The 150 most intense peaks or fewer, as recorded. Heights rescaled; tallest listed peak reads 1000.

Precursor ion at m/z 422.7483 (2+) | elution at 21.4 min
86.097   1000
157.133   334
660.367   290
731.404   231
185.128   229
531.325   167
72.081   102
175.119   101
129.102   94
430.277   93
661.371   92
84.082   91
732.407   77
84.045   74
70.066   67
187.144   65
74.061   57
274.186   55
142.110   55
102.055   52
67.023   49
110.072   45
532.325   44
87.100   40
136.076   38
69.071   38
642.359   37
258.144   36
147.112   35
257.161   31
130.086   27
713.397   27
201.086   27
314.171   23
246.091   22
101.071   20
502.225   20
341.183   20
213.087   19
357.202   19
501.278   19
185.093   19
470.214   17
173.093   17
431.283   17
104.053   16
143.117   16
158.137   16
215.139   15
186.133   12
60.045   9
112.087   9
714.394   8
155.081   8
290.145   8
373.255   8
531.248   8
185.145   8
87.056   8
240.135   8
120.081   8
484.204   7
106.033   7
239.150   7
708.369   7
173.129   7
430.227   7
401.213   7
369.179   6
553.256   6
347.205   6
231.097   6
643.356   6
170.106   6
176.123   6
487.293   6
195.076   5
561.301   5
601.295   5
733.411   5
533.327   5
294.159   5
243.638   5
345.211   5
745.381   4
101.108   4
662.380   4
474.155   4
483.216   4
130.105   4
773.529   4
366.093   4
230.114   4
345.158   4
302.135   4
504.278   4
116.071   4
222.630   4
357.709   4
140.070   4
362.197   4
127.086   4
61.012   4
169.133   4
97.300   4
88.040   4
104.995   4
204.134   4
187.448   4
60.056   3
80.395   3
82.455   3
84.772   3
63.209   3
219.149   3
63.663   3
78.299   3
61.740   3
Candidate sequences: {"IAETGVVR": "confident"}
Molecular formula: C36H65N11O12 | Mass error: +0.7 ppm | Bonds covered: 7 of 7 | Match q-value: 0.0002 | From protein: Aldehyde dehydrogenase (TGGT1_222160, S7VZX7) | Position in protein: 243-250 | Neutral mass: 843.482 Da
Peaks accounted for: {"72.08": "imm. V", "74.06": "imm. T", "84.05": "imm. E-H2O", "86.10": "imm. L/I", "87.10": "imm. L/I iso1", "102.06": "imm. E", "112.09": "imm. R-NH3", "157.13": "a2", "158.14": "a2 iso1", "173.09": "internal AE-CO", "175.12": "y1", "176.12": "y1 iso1", "185.13": "b2", "186.13": "b2 iso1", "201.09": "internal AE", "213.09": "internal ET-H2O", "231.10": "internal ET", "240.14": "internal TGV-H2O", "257.16": "y2-NH3", "258.14": "internal TGV", "274.19": "y2", "302.14": "internal AET", "314.17": "b3", "357.20": "y7-H2O^2", "373.26": "y3", "430.28": "y4", "431.28": "y4 iso1", "531.33": "y5", "532.33": "y5 iso1", "533.33": "y5 iso2", "642.36": "y6-H2O", "660.37": "y6", "661.37": "y6 iso1", "662.38": "y6 iso2", "713.40": "y7-H2O", "714.39": "y7-H2O iso1", "731.40": "y7", "732.41": "y7 iso1", "733.41": "y7 iso2"}

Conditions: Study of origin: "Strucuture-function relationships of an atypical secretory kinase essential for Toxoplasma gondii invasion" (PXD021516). The sample was taken from Toxoplasma gondii GT1. Digest: trypsin. For these measurements the instrument was Q Exactive Plus.